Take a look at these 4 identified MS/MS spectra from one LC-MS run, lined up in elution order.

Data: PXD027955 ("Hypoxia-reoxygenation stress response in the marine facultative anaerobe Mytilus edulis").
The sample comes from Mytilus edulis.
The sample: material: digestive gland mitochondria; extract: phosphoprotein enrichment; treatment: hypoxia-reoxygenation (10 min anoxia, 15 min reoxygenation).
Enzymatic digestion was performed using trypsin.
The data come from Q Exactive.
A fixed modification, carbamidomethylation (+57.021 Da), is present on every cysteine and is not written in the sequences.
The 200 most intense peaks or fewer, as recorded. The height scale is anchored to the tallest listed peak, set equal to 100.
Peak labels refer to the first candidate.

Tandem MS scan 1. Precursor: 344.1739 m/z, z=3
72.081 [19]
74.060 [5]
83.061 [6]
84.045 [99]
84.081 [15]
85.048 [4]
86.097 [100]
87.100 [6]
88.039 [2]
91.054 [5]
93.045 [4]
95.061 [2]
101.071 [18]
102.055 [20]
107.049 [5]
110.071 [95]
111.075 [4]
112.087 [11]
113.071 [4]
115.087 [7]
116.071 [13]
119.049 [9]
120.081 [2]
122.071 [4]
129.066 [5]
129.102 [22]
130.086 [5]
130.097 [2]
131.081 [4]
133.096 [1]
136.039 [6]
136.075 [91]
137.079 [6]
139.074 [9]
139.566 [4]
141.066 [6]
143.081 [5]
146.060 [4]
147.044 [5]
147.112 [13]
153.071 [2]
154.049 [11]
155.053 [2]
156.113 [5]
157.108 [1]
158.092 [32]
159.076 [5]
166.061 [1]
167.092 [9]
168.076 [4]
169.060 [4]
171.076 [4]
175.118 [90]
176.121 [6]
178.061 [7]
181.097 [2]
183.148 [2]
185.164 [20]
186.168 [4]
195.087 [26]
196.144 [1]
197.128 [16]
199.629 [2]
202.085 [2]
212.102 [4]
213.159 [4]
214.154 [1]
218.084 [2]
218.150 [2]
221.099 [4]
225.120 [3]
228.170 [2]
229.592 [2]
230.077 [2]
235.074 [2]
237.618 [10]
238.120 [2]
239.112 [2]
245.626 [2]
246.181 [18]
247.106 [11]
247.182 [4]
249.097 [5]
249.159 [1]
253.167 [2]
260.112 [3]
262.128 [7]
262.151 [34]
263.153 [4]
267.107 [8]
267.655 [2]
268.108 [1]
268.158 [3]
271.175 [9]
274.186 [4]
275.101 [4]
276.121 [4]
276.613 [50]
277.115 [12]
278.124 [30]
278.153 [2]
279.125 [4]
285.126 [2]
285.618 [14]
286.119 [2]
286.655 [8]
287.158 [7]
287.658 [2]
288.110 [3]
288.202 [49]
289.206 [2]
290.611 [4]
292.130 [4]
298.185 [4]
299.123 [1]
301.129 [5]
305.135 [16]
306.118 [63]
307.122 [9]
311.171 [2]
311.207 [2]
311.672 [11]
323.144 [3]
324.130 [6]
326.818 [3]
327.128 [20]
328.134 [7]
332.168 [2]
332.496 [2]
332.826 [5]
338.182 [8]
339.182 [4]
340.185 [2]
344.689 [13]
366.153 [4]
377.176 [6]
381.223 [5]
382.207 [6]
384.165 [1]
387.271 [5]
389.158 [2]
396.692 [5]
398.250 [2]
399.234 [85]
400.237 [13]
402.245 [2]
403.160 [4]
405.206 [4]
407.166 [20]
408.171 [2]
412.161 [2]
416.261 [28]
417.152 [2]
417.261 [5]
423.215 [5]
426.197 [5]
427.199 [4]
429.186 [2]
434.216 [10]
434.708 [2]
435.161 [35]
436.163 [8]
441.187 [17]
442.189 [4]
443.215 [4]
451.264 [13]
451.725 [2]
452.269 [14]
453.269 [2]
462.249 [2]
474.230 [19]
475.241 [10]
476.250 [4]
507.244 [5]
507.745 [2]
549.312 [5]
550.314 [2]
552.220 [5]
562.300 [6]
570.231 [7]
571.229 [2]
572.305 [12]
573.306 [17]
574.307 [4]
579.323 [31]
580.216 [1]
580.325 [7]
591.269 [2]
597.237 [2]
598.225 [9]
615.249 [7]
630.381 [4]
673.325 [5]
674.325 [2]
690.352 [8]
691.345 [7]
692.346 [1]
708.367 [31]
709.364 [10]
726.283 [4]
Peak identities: 175.118 is y1 +R, 288.202 is y2 +I, 416.261 is y3 +Q, 579.323 is y4 +Y, 708.367 is y5 +E, 423.215 is y6 2+ +H, 451.725 is y7 2+ +G, 323.144 is b3 +QGH, 615.249 is b5 +EY, 157.108 is y1-H2O, 271.175 is y2-NH3, 398.250 is y3-H2O, 399.234 is y3-NH3, 562.300 is y4-NH3, 690.352 is y5-H2O, 691.345 is y5-NH3, 443.215 is y7-NH3 2+, 168.076 is b2-H2O, 169.060 is b2-NH3, 305.135 is b3-H2O, 306.118 is b3-NH3, 153.071 is b3-H2O 2+, 435.161 is b4-NH3, 218.084 is b4-NH3 2+, 597.237 is b5-H2O, 598.225 is b5-NH3, 299.123 is b5-H2O 2+, 726.283 is b6-NH3, 101.071 is a1, 158.092 is a2, 167.092 is internal GH-CO, 195.087 is internal GH, 239.112 is internal HE-CO, 249.097 is internal HE-H2O, 267.107 is internal HE, 292.130 is internal YQ, 324.130 is internal GHE, 84.045 is imm. E-H2O, 86.097 is imm. L/I, 102.055 is imm. E, 110.071 is imm. H, 112.087 is imm. R-NH3, 136.075 is imm. Y, 85.048 is imm. E-H2O isotope, 87.100 is imm. L/I isotope, 111.075 is imm. H isotope, 137.079 is imm. Y isotope, 176.121 is y1 isotope, 268.108 is internal HE isotope, 289.206 is y2 isotope, 307.122 is b3-NH3 isotope, 400.237 is y3-NH3 isotope, 417.261 is y3 isotope, 436.163 is b4-NH3 isotope, 580.325 is y4 isotope, 692.346 is y5-NH3 isotope, 709.364 is y5 isotope
Match: QGHEYQIR
Chance of being right: 0.99

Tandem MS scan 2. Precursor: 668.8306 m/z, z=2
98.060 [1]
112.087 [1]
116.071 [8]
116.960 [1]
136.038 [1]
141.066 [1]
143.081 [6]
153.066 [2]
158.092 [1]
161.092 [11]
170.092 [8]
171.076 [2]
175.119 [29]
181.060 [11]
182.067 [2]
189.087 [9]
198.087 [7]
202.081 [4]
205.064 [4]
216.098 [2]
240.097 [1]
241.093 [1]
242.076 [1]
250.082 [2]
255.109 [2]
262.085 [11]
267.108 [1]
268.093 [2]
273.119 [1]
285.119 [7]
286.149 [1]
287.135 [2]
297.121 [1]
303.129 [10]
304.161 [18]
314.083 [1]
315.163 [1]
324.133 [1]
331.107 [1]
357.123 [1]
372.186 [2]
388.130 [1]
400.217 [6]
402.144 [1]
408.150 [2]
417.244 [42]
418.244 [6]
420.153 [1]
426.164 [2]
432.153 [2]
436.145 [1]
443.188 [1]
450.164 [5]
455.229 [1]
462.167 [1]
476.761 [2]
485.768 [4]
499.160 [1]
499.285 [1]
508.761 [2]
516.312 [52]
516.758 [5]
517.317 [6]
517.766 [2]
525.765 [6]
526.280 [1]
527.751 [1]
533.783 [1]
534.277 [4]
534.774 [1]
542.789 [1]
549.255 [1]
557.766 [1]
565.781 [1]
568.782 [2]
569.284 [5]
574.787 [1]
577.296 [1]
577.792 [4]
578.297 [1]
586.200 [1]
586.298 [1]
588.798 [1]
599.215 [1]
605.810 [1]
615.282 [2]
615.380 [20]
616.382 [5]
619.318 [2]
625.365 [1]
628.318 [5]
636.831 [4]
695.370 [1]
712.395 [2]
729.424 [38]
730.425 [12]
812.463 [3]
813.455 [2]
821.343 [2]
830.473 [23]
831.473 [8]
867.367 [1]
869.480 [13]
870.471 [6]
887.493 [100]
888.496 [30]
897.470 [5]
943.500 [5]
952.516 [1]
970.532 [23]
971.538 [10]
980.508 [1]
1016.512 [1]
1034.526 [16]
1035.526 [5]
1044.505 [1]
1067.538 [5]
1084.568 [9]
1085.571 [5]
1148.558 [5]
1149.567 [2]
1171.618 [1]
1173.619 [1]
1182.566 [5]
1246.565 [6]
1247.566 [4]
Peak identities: 175.119 is y1 +R, 304.161 is y2 +E, 417.244 is y3 +L, 516.312 is y4 +V, 615.380 is y5 +V, 729.424 is y6 +N, 830.473 is y7 +T, 887.493 is y8 +G, 1034.526 is y9 +M[Oxidation], 574.787 is y10 2+ +N, 189.087 is b2 +TS, 303.129 is b3 +N, 450.164 is b4 +M[Oxidation], 821.343 is b8, 158.092 is y1-NH3, 286.149 is y2-H2O, 287.135 is y2-NH3, 400.217 is y3-NH3, 499.285 is y4-NH3, 712.395 is y6-NH3, 812.463 is y7-H2O, 869.480 is y8-H2O, 870.471 is y8-NH3, 970.532 is y9-CH4SO, 1016.512 is y9-H2O, 508.761 is y9-H2O 2+, 1084.568 is y10-CH4SO, 542.789 is y10-CH4SO 2+, 565.781 is y10-H2O 2+, 171.076 is b2-H2O, 285.119 is b3-H2O, 432.153 is b4-H2O, 443.188 is b5-CH4SO, 161.092 is a2, 636.831 is prec-CH4SO 2+, 198.087 is internal TN-H2O, 202.081 is internal SN, 205.064 is internal M[Oxidation]G, 216.098 is internal TN, 255.109 is internal GTN-H2O, 262.085 is internal NM[Oxidation], 273.119 is internal GTN, 315.163 is internal TNV, 372.186 is internal GTNV, 420.153 is internal NM[Oxidation]GT, 112.087 is imm. R-NH3, 418.244 is y3 isotope, 517.317 is y4 isotope, 616.382 is y5 isotope, 730.425 is y6 isotope, 831.473 is y7 isotope, 888.496 is y8 isotope, 971.538 is y9-CH4SO isotope, 1035.526 is y9 isotope, 1085.571 is y10-CH4SO isotope
Match: TSNM[Oxidation]GTNVVLER
Chance of being right: 0.99

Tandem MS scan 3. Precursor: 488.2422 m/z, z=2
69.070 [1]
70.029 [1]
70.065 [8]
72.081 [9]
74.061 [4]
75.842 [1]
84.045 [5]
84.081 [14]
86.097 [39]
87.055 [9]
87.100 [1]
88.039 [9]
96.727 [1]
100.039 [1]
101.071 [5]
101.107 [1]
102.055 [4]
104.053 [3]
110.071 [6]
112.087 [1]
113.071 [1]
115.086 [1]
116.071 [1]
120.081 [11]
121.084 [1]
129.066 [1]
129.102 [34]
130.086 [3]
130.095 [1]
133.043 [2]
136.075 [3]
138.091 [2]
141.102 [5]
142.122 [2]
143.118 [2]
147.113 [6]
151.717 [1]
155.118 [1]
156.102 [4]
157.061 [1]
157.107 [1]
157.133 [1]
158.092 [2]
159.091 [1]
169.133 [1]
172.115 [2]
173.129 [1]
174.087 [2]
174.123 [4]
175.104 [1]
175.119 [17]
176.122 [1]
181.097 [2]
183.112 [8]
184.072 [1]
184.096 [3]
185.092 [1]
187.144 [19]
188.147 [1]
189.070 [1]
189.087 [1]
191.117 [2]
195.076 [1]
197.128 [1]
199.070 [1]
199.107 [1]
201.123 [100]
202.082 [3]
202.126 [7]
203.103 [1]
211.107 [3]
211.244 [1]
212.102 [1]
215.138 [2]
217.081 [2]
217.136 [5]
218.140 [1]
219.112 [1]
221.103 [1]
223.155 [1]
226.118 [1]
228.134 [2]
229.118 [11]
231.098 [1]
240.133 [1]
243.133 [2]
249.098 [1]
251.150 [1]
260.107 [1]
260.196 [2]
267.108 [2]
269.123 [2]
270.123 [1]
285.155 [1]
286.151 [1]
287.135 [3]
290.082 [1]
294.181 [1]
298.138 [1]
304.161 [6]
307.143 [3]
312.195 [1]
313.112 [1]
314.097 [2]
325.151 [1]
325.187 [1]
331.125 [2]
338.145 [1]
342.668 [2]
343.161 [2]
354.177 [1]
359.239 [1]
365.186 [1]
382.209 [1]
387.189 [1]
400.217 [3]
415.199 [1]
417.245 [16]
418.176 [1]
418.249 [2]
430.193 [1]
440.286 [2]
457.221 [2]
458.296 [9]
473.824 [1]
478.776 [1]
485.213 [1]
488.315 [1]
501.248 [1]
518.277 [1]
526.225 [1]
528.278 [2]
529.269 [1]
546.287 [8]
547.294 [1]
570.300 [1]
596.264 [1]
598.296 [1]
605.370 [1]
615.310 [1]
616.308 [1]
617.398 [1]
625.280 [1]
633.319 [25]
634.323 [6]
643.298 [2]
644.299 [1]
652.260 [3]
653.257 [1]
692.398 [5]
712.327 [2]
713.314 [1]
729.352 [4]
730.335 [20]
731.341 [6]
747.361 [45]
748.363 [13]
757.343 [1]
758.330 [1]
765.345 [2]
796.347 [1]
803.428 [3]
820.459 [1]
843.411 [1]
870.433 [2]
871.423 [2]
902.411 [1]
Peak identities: 175.119 is y1 +R, 304.161 is y2 +E, 417.245 is y3 +L, 546.287 is y4 +E, 633.319 is y5 +S, 747.361 is y6 +N, 229.118 is b2 +DL, 343.161 is b3 +N, 430.193 is b4 +S, 157.107 is y1-H2O, 158.092 is y1-NH3, 286.151 is y2-H2O, 287.135 is y2-NH3, 400.217 is y3-NH3, 528.278 is y4-H2O, 615.310 is y5-H2O, 729.352 is y6-H2O, 730.335 is y6-NH3, 211.107 is b2-H2O, 325.151 is b3-H2O, 88.039 is a1, 201.123 is a2, 174.087 is internal NS-CO, 184.072 is internal NS-H2O, 189.087 is internal SE-CO, 199.070 is internal SE-H2O, 202.082 is internal NS, 215.138 is internal EL-CO, 217.081 is internal SE, 228.134 is internal LN, 243.133 is internal EL, 313.112 is internal NSE-H2O, 331.125 is internal NSE, 84.045 is imm. E-H2O, 86.097 is imm. L/I, 87.055 is imm. N, 102.055 is imm. E, 112.087 is imm. R-NH3, 87.100 is imm. L/I isotope, 176.122 is y1 isotope, 202.126 is a2 isotope, 418.249 is y3 isotope, 547.294 is y4 isotope, 616.308 is y5-H2O isotope, 634.323 is y5 isotope, 731.341 is y6-NH3 isotope, 748.363 is y6 isotope
Match: DLNSELER
Chance of being right: 0.99

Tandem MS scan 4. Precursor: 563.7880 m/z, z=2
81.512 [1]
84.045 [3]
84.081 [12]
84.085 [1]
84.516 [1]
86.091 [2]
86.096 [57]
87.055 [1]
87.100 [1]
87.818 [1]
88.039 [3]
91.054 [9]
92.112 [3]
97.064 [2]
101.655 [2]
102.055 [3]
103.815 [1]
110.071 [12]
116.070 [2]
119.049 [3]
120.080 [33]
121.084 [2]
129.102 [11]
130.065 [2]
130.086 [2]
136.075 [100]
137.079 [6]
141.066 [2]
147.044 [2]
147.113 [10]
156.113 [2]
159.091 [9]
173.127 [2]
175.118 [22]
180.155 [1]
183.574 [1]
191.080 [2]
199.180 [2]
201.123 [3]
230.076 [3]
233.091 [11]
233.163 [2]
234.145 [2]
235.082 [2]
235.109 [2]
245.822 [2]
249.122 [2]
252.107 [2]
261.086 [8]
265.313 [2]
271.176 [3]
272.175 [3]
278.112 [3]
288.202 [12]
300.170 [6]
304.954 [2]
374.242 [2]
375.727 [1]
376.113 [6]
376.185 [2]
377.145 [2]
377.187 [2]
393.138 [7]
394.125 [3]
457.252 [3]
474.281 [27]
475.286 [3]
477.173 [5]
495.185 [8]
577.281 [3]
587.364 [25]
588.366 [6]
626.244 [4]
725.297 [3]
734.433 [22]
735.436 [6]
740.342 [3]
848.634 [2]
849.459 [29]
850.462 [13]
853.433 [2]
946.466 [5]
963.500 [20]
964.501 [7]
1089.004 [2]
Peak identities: 175.118 is y1 +R, 288.202 is y2 +L, 474.281 is y3 +W, 587.364 is y4 +L, 734.433 is y5 +F, 849.459 is y6 +D, 963.500 is y7 +N, 278.112 is b2 +YN, 393.138 is b3 +D, 271.176 is y2-NH3, 457.252 is y3-NH3, 946.466 is y7-NH3, 261.086 is b2-NH3, 376.113 is b3-NH3, 230.076 is internal ND, 272.175 is internal LW-CO, 300.170 is internal LW, 376.185 is internal DFL, 377.145 is internal NDF, 86.096 is imm. L/I, 87.055 is imm. N, 88.039 is imm. D, 120.080 is imm. F, 136.075 is imm. Y, 159.091 is imm. W, 87.100 is imm. L/I isotope, 121.084 is imm. F isotope, 137.079 is imm. Y isotope, 475.286 is y3 isotope, 588.366 is y4 isotope, 735.436 is y5 isotope, 850.462 is y6 isotope, 964.501 is y7 isotope
Match: YNDFLWLR
Chance of being right: 0.99